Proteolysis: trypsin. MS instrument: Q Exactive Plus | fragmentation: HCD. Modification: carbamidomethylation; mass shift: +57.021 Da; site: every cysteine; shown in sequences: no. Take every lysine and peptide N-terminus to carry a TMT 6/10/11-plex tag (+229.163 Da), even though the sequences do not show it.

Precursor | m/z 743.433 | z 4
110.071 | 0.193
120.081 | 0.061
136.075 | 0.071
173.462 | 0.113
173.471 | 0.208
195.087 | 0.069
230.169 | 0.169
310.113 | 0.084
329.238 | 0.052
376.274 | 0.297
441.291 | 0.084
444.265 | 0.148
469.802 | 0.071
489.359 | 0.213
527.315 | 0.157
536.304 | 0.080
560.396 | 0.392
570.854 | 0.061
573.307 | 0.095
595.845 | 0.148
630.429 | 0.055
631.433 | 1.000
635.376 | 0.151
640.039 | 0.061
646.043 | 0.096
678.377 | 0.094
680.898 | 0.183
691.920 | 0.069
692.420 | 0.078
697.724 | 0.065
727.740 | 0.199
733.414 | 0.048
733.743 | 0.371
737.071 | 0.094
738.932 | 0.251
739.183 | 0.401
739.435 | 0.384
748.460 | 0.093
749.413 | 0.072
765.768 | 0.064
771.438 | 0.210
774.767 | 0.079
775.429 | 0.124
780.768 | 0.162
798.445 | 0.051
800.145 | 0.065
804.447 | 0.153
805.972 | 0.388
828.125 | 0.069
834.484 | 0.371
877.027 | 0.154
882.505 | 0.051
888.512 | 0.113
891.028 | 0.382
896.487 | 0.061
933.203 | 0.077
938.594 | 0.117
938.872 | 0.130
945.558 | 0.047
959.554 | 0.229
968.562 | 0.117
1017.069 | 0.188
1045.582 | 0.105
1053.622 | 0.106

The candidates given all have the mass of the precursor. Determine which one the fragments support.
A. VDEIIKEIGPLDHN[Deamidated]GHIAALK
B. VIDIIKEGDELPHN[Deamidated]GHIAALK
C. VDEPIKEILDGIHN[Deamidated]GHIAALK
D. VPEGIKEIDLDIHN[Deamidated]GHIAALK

Select C (VDEPIKEILDGIHN[Deamidated]GHIAALK). The b and y ion matches total 23 for A, 20 for B, 30 for C and 21 for D.

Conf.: 99%
Peak identities: y1 = 376.274, y2 = 489.359, y3 = 560.396, y4 = 631.433, y6^2+ = 441.291, y7 = 938.594, y7^2+ = 469.802, y8 = 1053.622, y8^2+ = 527.315, y9^2+ = 595.845, y11^2+ = 680.898, y18^3+ = 800.145, b1 = 329.238, b2 = 444.265, b3 = 573.307, b6^2+ = 570.854, b7^2+ = 635.376, b8^2+ = 691.920, b9^2+ = 748.460, b10^2+ = 805.972, b11^2+ = 834.484, b12^2+ = 891.028, b13^2+ = 959.554, b13^3+ = 640.039, b14^2+ = 1017.069, b14^3+ = 678.377, b15^2+ = 1045.582, b17^3+ = 780.768, b18^3+ = 804.447, b19^3+ = 828.125, b12-NH3^2+ = 882.505, parent-H2O^4+ = 738.932, parent-NH3^4+ = 739.183, int. GH = 195.087, int. HN[Deamidated]G = 310.113, imm H = 110.071, cleaved tag = 230.169, b8^2+ 13C = 692.420, parent-NH3^4+ 13C = 739.435